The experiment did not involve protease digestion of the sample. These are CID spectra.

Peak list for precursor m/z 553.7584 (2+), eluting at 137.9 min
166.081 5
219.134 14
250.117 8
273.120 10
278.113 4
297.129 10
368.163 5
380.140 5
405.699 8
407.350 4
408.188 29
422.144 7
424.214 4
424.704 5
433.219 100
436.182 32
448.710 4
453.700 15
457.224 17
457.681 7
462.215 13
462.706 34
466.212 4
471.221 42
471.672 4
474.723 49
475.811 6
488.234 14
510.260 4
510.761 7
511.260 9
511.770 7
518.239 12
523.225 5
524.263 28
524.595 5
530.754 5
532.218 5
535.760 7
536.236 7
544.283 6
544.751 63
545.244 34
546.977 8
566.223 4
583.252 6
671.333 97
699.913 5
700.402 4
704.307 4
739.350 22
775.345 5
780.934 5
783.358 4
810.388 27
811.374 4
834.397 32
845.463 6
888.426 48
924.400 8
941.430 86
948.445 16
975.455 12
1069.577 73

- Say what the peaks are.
  297.13 → y2
368.16 → y3
524.26 → y4
671.33 → y5
834.40 → y6
948.45 → y7
474.72 → y7(2+)
518.24 → y8(2+)
273.12 → b3
436.18 → b4
583.25 → b5
739.35 → b6
810.39 → b7
405.70 → b7(2+)
941.43 → b8
471.22 → b8(2+)
466.21 → y7-17(2+)
566.22 → b5-17
924.40 → b8-17
462.22 → b8-18(2+)
462.71 → b8-17(2+)
408.19 → a4
544.75 → prec-18(2+)
545.24 → prec-17(2+)
250.12 → internal-NY-28
278.11 → internal-NY

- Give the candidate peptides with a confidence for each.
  {"ASNYFRAMF": "99%"}

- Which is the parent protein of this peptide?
  Kelch-like protein 6 (KLHL6, Q8WZ60), residues 93 to 101.

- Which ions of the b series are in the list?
  b3, b4, b5, b6, b7 and b8.

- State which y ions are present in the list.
  y2, y3, y4, y5, y6, y7 and y8.